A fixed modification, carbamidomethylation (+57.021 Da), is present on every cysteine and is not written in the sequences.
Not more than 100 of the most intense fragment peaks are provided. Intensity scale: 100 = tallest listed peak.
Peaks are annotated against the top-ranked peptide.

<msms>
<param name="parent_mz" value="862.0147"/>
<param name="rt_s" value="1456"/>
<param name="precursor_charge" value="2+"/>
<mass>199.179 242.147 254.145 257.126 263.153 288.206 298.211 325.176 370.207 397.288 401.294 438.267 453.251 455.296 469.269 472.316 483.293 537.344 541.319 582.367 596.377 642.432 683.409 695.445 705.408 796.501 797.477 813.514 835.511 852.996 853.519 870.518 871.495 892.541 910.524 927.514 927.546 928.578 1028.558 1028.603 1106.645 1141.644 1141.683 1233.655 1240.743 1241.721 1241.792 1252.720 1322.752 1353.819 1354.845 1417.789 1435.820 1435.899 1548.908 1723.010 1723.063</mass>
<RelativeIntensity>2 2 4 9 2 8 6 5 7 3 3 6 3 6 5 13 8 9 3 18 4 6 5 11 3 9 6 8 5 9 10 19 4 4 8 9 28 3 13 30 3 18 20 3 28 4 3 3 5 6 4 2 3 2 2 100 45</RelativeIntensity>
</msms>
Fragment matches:
257.126: b3+
288.206: y2+
298.211: internal ALI
370.207: b4+
401.294: y3+
455.296: y4-NH3+
472.316: y4+
483.293: b5+
582.367: b6+
642.432: y6+
695.445: b7+
796.501: b8+
835.511: b9-H2O+
852.996: p-H2O++
853.519: b9+
870.518: y9+
892.541: b10-H2O+
910.524: b10+
927.546: y10+
1028.603: y11+
1141.683: y12+
1240.743: y13+
1322.752: b15+
1353.819: y14+
1417.789: b16-H2O+
1435.820: b16+
1548.908: b17+
Match: GQALIVLTGGGNGIALLR - confident, 99%
Monoisotopic mass: 1722.0152 Da | Error: -0.2 ppm | Share of listed intensity explained: 50% | Bonds covered: 13 of 17 | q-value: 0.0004

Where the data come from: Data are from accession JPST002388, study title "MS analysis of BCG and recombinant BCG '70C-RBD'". Protease used: trypsin. Analysis was carried out on TripleTOF 5600.